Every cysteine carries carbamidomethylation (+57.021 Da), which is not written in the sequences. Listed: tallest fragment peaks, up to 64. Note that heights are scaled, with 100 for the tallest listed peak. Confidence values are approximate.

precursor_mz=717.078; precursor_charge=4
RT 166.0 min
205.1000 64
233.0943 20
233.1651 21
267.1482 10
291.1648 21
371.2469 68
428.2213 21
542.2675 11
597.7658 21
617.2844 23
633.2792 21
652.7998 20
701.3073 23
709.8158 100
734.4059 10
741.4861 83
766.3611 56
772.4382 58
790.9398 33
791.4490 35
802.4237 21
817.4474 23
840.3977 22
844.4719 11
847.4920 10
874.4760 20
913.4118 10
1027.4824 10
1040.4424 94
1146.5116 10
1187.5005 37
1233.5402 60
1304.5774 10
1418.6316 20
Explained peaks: 205.1000 a2, 233.0943 b2, 291.1648 y3, 428.2213 y4, 542.2675 y5, 617.2844 y11^2+, 652.7998 y12^2+, 701.3073 y13-NH3^2+, 709.8158 y13^2+, 766.3611 y14^2+, 802.4237 y7, 913.4118 y16^2+, 1040.4424 b10, 1146.5116 y10, 1187.5005 b11, 1233.5402 y11, 1304.5774 y12, 1418.6316 y13
Candidates: {"TMEPHSASAQFFINASDNDFLNHSGK": "90%"}
Modifications: none
Backbone bonds with an ion: 12 of 25
Organism: Pseudomonas putida

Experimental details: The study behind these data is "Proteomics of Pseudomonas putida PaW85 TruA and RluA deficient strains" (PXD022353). The sample is from Pseudomonas putida KT2440. Sample details: strain: PaW85 (KT2440 isogenic); material: whole cells; genotype: wild type; medium: M9 glucose + casamino acids; time: mid-log phase. Digested with trypsin. These spectra were measured on LTQ Orbitrap XL.